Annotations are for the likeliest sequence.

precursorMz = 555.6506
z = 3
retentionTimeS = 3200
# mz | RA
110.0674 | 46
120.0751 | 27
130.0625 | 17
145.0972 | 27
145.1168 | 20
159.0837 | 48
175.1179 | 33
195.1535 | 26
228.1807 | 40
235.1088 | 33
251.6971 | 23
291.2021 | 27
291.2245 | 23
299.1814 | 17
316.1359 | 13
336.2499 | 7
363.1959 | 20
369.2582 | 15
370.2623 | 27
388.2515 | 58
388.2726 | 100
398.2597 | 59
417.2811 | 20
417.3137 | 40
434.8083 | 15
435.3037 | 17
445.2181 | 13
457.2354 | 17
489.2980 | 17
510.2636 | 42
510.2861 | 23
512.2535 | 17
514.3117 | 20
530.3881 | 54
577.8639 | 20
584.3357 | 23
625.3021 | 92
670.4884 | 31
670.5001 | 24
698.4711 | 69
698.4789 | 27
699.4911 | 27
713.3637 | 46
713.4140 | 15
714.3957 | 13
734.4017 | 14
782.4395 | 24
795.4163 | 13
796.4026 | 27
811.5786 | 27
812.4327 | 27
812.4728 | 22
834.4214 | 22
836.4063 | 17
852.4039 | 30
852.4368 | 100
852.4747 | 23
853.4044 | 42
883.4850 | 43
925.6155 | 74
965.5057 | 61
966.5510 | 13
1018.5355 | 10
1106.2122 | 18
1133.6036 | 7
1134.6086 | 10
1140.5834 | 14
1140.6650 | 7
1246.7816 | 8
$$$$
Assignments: 299.1814: b2 | 370.2623: a3 | 388.2726: y2 | 398.2597: b3 | 584.3357: b4 | 713.3637: b5 | 782.4395: y5 | 812.4327: b6 | 883.4850: b7 | 1140.5834: b9
Possible peptides: {"(itraq4)-GPVWEVAWAHPK(itraq4)": "90%"}
Calculated monoisotopic mass: 1663.9078 Da | Precursor error: +13.3 ppm | Share of listed intensity explained: 19% | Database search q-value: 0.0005 | Neutral mass: 1663.930 Da | Order not shown by the fragments: G1-P2, W8-A9, P11-K12
Apparently also in the isolation window: (itraq4)-K(itraq4)LPALGGLDFTSR/3 at m/z 555.00, with 175.1179: y1 | 363.1959: y3 | 510.2636: y4 | 530.3881: b2 | 698.4789: b4 | 965.5057: y9

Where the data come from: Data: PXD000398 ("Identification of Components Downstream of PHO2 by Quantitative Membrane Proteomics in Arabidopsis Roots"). The sample originates from Arabidopsis thaliana. The sample was digested using trypsin. The instrument used was TripleTOF 5600.